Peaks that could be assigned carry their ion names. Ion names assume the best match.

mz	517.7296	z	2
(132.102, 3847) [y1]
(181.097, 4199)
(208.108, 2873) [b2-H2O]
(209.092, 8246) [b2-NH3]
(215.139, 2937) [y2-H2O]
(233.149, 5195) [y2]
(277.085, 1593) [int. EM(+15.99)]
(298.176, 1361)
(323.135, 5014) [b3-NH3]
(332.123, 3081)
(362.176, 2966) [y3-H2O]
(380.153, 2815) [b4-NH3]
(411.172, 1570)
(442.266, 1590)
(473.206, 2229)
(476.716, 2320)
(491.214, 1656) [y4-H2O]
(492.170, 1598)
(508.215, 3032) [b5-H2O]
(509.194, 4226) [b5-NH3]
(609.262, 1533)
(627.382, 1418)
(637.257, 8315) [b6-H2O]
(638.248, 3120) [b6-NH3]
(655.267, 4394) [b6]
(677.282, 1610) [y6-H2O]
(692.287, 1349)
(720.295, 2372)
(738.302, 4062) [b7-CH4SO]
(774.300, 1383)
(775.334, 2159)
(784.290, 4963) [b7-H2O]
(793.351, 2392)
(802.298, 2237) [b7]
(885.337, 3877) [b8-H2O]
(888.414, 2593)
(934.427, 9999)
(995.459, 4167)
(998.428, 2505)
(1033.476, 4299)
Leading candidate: QPNGEEM(+15.99)TL
Match confidence: probable, 90%
Mods: oxidation on M7
Molecular formula: C41H67N11O18S
Monoisotopic mass: 1033.4386 Da
Error: +5.8 ppm
Bonds covered: 3 of 8
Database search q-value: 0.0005
Protein match: Ubiquitin-like modifier-activating enzyme 1 (UBA1, P22314)
Position in protein: 964-972
Species: Homo sapiens
Observed mass: 1033.445 Da

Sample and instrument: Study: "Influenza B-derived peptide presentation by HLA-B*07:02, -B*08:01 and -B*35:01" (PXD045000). Sample species: Homo sapiens. Sample details: strain: C1R.B*35:01; material: B-lymphoblastoid cells; genotype: transfected with HLA-B*35:01; treatment: uninfected; extract: HLA class I peptides immunopurified with W6/32 antibody; fraction: pool 4. No protease step here; the peptides were measured undigested. Instrument = Q Exactive.